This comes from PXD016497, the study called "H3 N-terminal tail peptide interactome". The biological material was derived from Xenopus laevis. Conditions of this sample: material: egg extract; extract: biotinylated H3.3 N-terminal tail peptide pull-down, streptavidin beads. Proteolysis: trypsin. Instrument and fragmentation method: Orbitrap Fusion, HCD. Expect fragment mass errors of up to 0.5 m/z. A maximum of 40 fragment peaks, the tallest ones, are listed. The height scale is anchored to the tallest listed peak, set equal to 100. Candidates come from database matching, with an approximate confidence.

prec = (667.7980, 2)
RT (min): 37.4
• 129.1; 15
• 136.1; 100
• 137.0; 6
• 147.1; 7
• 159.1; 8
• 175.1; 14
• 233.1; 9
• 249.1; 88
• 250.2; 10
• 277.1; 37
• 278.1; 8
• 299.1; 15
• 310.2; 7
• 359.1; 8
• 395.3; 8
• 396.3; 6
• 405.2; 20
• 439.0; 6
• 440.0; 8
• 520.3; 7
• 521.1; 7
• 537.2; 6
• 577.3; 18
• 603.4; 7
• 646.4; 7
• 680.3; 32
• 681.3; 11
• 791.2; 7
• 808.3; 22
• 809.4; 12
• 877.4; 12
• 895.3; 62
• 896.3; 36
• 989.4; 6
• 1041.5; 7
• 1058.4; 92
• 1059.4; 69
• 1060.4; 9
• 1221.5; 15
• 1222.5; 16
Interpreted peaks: y1 +R = 175.1 | y3 +VM = 405.2 | y4 +D = 520.3 | y5 +G = 577.3 | y6 +C = 680.3 | y7 +Q = 808.3 | y8 +S = 895.3 | y9 +Y = 1058.4 | y10 +Y = 1221.5 | b2 +IY = 277.1 | y7-NH3 = 791.2 | y8-H2O = 877.4 | y9-NH3 = 1041.5 | a2 = 249.1 | Y immonium = 136.1 | y6 M+1 = 681.3 | y7 M+1 = 809.4 | y8 M+1 = 896.3 | y9 M+1 = 1059.4
Putative peptide: IYYSQCGDVMR 99%
Formula: C57H87N15O18S2 | Calculated mass: 1333.5795 Da | Error: +1.5 ppm | Intensity explained: 79% | Cleavages seen: 9 of 10 | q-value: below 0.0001 | Precursor neutral mass: 1333.581 Da